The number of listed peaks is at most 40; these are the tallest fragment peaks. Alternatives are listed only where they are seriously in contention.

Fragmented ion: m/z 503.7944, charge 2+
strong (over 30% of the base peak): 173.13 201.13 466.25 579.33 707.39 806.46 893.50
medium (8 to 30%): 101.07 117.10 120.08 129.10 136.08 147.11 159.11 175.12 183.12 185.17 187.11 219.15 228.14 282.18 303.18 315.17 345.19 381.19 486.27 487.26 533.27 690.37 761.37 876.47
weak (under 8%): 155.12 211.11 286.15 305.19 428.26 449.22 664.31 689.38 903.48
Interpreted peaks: y1 +R at 175.12, y2 +Q at 303.18, y3 +Y at 466.25, y4 +L at 579.33, y5 +Q at 707.39, y6 +V at 806.46, y7 +S at 893.50, b2 +IS at 201.13, b4 +VQ at 428.26, y2-NH3 at 286.15, y3-NH3 at 449.22, y5-NH3 at 690.37, y7-NH3 at 876.47, b2-H2O at 183.12, b3-H2O at 282.18, a2 at 173.13, SV-CO internal at 159.11, SV internal at 187.11, VQ internal at 228.14, SVQ internal at 315.17, imm(Q) at 101.07, imm(Y) at 136.08
Candidate: ISVQLYQR
Estimated confidence: 50%
Runners-up: LSVQLYQR (50%)
Precursor neutral mass: 1005.574 Da

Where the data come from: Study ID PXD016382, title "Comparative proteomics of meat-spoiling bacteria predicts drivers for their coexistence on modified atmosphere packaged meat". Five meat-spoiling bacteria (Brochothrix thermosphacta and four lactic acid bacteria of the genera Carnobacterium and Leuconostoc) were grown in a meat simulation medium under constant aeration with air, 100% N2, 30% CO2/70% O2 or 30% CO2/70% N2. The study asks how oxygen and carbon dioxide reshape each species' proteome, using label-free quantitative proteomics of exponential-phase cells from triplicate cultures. Experimental condition: material: bacterial cells; medium: meat simulation medium; time: exponential growth phase. Protein digestion was performed with trypsin. Peptides were fragmented with HCD and the spectra were recorded on Q Exactive HF-X.